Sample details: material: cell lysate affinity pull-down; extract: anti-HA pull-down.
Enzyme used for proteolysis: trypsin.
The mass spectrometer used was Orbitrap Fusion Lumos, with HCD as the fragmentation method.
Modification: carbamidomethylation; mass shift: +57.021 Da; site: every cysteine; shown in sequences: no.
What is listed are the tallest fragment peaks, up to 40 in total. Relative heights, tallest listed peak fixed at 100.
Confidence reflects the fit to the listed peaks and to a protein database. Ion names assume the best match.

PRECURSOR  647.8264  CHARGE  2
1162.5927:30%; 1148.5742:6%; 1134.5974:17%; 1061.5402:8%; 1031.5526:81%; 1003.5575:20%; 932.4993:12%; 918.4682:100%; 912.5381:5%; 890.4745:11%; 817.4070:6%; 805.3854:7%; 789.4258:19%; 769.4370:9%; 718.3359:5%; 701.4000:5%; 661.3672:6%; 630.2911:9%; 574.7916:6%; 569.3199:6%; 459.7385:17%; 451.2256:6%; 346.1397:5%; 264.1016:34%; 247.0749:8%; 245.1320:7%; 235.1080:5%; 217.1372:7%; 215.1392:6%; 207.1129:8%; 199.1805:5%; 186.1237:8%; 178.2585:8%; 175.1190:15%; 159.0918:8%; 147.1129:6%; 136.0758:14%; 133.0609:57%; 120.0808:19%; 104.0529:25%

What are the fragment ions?
imm M = 104.05; y1 = 133.06; imm Y = 136.08; a2 = 199.18; internal LM-CO = 217.14; internal LM = 245.13; y2-NH3 = 247.07; y2 = 264.10; b7-NH3++ = 451.23; b7++ = 459.74; b5 = 661.37; b6 = 789.43; a7 = 890.47; b7 = 918.47; a8 = 1003.56; b8 = 1031.55; a9 = 1134.60; b9 = 1162.59

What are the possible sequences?
  LLRDYQELMN (99%)

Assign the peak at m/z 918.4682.
The ion at m/z 918.4682 is b7, corresponding to the first 7 residues (LLRDYQE), charge 1+.

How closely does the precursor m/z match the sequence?
Theory gives m/z 647.8266; the error is then -0.4 ppm.

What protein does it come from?
Keratin, type II cytoskeletal 79 (KRT79, Q5XKE5), residues 425 to 434 (not unique: other genes encoding it, 4).